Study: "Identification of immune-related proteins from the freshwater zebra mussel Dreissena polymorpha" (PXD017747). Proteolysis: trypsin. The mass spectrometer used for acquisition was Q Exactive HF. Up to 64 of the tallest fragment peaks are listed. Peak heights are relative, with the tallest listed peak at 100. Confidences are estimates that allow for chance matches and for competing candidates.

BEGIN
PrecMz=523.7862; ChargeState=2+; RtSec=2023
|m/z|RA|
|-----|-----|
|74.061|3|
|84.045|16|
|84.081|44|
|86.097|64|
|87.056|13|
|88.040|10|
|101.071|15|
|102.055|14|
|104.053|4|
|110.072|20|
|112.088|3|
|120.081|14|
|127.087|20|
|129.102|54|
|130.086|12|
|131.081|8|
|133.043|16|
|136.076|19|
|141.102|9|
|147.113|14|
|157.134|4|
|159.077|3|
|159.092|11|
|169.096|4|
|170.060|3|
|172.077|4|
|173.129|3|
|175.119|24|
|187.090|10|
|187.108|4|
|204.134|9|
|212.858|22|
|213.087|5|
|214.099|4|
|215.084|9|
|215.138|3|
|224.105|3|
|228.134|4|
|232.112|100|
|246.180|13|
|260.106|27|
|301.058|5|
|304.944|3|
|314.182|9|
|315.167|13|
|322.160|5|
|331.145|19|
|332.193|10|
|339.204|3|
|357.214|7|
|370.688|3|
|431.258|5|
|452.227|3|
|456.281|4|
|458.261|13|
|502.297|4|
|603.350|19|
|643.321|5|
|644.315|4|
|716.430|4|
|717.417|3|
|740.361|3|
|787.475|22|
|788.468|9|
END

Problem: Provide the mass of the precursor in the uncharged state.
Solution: Mass (neutral) 1045.558 Da, computed as (m/z − 1.00728) × 2.

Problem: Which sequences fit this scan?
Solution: C[Carbamidomethyl]VAITAVQGK
Confidence in the match: 99%

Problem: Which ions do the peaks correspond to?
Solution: T immonium = 74.061; Q-NH3 immonium = 84.045; K-NH3 immonium = 84.081; L/I immonium = 86.097; Q immonium = 101.071; y1-H2O = 129.102; y1-NH3 = 130.086; a1 = 133.043; y1 = 147.113; y2-NH3 = 187.108; y2 = 204.134; IT internal = 215.138; VQ internal = 228.134; a2 = 232.112; b2 = 260.106; y3-H2O = 314.182; y3-NH3 = 315.167; b3 = 331.145; y3 = 332.193; AITA internal = 357.214; y4 = 431.258; y5 = 502.297; y6 = 603.350; y7 = 716.430; y8 = 787.475

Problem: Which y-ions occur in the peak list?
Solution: y1, y2, y3, y4, y5, y6, y7 and y8.

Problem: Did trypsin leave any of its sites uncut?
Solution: It has none.